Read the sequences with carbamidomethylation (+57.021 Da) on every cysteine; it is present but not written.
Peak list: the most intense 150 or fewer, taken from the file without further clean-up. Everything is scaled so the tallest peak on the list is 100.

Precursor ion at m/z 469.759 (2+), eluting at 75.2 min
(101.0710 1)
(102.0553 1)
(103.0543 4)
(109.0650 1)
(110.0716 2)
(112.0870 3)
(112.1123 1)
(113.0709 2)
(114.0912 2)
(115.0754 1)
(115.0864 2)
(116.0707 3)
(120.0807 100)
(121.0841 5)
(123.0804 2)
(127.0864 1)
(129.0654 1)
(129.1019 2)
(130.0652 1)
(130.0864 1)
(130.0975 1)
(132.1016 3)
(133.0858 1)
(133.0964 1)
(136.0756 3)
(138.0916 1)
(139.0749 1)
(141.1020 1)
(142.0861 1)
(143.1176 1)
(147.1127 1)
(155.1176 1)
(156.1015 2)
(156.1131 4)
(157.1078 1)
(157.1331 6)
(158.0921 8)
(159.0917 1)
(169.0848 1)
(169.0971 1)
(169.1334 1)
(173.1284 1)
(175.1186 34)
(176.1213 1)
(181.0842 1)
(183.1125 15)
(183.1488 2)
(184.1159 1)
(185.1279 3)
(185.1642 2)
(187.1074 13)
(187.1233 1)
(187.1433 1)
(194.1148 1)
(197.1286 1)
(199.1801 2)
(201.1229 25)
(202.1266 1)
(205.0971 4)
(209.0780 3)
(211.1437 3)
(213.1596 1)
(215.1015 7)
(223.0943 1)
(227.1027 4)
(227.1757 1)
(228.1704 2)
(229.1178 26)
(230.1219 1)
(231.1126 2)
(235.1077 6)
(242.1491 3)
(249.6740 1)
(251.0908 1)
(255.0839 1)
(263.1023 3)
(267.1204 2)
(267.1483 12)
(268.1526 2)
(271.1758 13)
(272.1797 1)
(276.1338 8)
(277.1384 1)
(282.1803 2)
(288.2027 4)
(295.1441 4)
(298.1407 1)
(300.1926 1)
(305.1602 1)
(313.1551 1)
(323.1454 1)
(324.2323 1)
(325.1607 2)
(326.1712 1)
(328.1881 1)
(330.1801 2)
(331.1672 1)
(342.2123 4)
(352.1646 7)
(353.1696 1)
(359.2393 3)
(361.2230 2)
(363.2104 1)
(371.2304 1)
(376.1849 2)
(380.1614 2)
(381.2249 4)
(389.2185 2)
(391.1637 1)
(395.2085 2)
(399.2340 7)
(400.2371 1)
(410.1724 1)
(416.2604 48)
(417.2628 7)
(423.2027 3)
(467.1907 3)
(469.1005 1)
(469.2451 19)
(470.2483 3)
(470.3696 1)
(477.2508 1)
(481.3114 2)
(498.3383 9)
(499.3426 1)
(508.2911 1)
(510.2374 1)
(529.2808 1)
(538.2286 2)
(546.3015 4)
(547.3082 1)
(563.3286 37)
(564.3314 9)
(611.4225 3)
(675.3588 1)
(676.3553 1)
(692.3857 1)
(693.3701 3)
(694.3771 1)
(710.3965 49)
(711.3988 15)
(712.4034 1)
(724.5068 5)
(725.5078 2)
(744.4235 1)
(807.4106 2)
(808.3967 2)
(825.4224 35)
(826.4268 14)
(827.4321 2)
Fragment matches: 175.1186: y1 +R; 288.2027: y2 +L; 359.2393: y3 +A; 416.2604: y4 +G; 563.3286: y5 +F; 710.3965: y6 +F; 825.4224: y7 +D; 229.1178: b2 +ID; 376.1849: b3 +F; 157.1078: y1-18; 158.0921: y1-17; 271.1758: y2-17; 342.2123: y3-17; 399.2340: y4-17; 546.3015: y5-17; 693.3701: y6-17; 807.4106: y7-18; 808.3967: y7-17; 201.1229: a2; 101.0710: internal GA-28; 129.0654: internal GA; 157.1331: internal AL-28; 185.1279: internal AL; 205.0971: internal FG; 235.1077: internal DF-28; 242.1491: internal GAL; 263.1023: internal DF; 267.1483: internal FF-28; 276.1338: internal FGA; 295.1441: internal FF; 352.1646: internal FFG; 389.2185: internal FGAL; 410.1724: internal DFF; 423.2027: internal FFGA; 467.1907: internal DFFG; 112.0870: imm(R-17); 120.0807: imm(F); 121.0841: imm(F) isotope; 176.1213: y1 isotope; 202.1266: a2 isotope; 230.1219: b2 isotope; 268.1526: internal FF-28 isotope; 272.1797: y2-17 isotope; 277.1384: internal FGA isotope; 353.1696: internal FFG isotope; 400.2371: y4-17 isotope; 417.2628: y4 isotope; 547.3082: y5-17 isotope; 564.3314: y5 isotope; 694.3771: y6-17 isotope; 711.3988: y6 isotope; 712.4034: y6 2nd isotope; 826.4268: y7 isotope; 827.4321: y7 2nd isotope
Candidate sequences: {"IDFFGALR": "confident"}
Mods: none
Formula: C45H67N11O11
Calculated monoisotopic mass: 937.5022 Da
Cleavages seen: 7 of 7
Specificity: one end was not made by the enzyme
Order not shown by the fragments: none

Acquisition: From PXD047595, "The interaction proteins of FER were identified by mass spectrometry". organism=Arabidopsis thaliana. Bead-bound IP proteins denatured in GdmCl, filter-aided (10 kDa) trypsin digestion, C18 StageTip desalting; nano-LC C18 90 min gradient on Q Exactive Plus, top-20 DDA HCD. Sample details: genotype: FER-GFP transgenic; treatment: FER-GFP pull-down. The peptides come from proteins digested with trypsin. Mass spectrometer Q Exactive Plus, fragmentation HCD.